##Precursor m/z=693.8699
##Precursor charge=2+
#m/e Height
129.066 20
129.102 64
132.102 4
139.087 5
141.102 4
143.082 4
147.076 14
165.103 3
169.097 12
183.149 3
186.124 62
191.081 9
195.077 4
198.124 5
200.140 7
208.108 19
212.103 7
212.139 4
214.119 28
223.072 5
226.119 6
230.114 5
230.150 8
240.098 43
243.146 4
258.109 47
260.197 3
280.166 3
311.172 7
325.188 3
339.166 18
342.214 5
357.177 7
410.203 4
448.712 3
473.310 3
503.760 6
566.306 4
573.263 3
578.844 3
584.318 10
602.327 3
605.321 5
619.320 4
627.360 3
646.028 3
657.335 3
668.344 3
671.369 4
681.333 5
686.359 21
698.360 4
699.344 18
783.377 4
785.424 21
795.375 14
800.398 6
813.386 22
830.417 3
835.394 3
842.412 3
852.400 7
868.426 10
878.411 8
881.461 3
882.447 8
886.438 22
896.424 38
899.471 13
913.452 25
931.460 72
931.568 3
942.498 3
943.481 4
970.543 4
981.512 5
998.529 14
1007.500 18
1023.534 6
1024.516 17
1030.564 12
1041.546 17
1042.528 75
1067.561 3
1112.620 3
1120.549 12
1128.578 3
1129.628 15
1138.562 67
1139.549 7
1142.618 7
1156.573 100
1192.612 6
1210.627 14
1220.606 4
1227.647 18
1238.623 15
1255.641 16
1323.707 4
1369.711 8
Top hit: EQVARDNTKNVL
Confidence: confident, 99%
Could also be: n/a
Monoisotopic mass: 1385.7263 Da; Error: -0.8 ppm; Share of listed intensity explained: 56%; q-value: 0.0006; Source protein: Protein disulfide-isomerase 2 (pdi-2, Q17770); Position in protein: 374-385; Organism: Caenorhabditis elegans; Observed mass: 1385.725 Da; Order not fixed by the main ion series: E1-Q2, A4-R5
Fragment annotation:
132.102	y1 +L
473.310	y4 +KNV
1030.564	y9
1129.628	y10 +V
258.109	b2 +EQ
357.177	b3 +V
584.318	b5 +AR
699.344	b6 +D
813.386	b7 +N
1042.528	b9 +TK
1156.573	b10 +N
1255.641	b11 +V
671.369	y6-NH3
785.424	y7-H2O
942.498	y8-NH3
240.098	b2-H2O
339.166	b3-H2O
410.203	b4-H2O
566.306	b5-H2O
681.333	b6-H2O
795.375	b7-H2O
896.424	b8-H2O
448.712	b8-H2O++
1024.516	b9-H2O
1138.562	b10-H2O
1139.549	b10-NH3
1238.623	b11-NH3
619.320	b11-H2O++
230.114	a2
1128.578	a10
1227.647	a11
186.124	internal NV-CO
212.139	internal TK-H2O
214.119	internal NV
230.150	internal TK
243.146	internal KN
342.214	internal KNV

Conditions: Species: Caenorhabditis elegans. The sample was digested using chymotrypsin.